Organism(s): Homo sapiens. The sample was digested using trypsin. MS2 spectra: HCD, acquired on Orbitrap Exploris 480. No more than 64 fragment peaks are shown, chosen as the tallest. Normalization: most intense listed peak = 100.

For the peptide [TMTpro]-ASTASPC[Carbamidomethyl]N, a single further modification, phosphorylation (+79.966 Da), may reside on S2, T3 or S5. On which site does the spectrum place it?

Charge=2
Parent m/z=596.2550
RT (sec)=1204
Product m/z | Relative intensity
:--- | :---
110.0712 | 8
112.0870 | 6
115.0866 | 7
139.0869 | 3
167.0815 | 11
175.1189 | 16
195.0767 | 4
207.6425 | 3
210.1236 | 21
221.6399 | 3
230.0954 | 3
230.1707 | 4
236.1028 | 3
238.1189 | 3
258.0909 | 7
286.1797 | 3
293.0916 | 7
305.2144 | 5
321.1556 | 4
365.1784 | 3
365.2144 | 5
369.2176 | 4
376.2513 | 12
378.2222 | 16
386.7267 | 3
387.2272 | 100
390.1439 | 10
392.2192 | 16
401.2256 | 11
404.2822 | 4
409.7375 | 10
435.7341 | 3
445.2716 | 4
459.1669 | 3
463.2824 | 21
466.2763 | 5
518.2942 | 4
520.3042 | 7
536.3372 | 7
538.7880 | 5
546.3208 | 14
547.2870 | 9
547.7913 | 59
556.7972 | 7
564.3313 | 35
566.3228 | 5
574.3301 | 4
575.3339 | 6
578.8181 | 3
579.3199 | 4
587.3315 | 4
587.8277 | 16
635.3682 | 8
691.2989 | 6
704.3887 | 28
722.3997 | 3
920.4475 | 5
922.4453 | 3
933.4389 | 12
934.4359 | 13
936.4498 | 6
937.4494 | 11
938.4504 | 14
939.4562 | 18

Result: site S5, [TMTpro]-ASTAS[Phospho]PC[Carbamidomethyl]N. Agreement with b3 at 564.3313 and b4 at 635.3682 is found for S5 but not for T3. Placement on S5 fits b2 at 463.2824, b3 at 564.3313 and b4 at 635.3682; placement on S2 does not.

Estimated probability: 0.99
Fragment annotation: {"b3": 564.3313, "b5-H3PO4": 704.3887, "b2": 463.2824, "b3-H2O": 546.3208, "b1": 376.2513, "y3": 390.1439, "b4": 635.3682, "a3": 536.3372, "y2": 293.0916, "tag ion": 305.2144, "b2-H2O": 445.2716, "y4-H3PO4": 459.1669}